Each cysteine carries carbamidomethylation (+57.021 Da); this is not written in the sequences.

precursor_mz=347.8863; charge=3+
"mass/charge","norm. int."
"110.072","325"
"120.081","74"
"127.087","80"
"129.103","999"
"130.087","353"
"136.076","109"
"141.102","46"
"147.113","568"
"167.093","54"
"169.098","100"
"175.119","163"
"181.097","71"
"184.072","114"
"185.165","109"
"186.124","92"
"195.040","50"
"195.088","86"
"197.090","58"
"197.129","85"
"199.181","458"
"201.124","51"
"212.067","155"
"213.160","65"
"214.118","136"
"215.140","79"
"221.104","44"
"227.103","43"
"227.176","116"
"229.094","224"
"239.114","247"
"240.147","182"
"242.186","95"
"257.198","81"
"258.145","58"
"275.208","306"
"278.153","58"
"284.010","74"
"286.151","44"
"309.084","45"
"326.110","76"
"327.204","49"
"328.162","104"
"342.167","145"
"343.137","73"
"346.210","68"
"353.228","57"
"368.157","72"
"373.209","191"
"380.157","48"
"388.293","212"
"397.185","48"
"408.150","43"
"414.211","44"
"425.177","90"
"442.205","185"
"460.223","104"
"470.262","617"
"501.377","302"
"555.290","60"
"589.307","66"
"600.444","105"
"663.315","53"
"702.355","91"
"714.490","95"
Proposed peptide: VNNNVLIKK
Reliability: confident
PTMs: none
Chemical formula: C46H84N14O13
Intensity explained: 42%
Taxon: Homo sapiens
Observed mass: 1040.637 Da
Order not shown by the fragments: V1-N2
What each peak is: 129.103 y1-H2O, 130.087 y1-NH3, 147.113 y1, 186.124 a2, 197.090 b2-NH3, 214.118 b2, 257.198 y2-H2O, 275.208 y2, 327.204 internal-NVL, 328.162 b3, 343.137 internal-NNN, 388.293 y3, 414.211 a4, 425.177 b4-NH3, 442.205 b4, 501.377 y4, 600.444 y5, 714.490 y6

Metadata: Species of origin: Homo sapiens. Sample details: strain: HEK293T; material: cells; method: Q Exactive, data-dependent MS/MS. For digestion, trypsin was used. These are HCD spectra.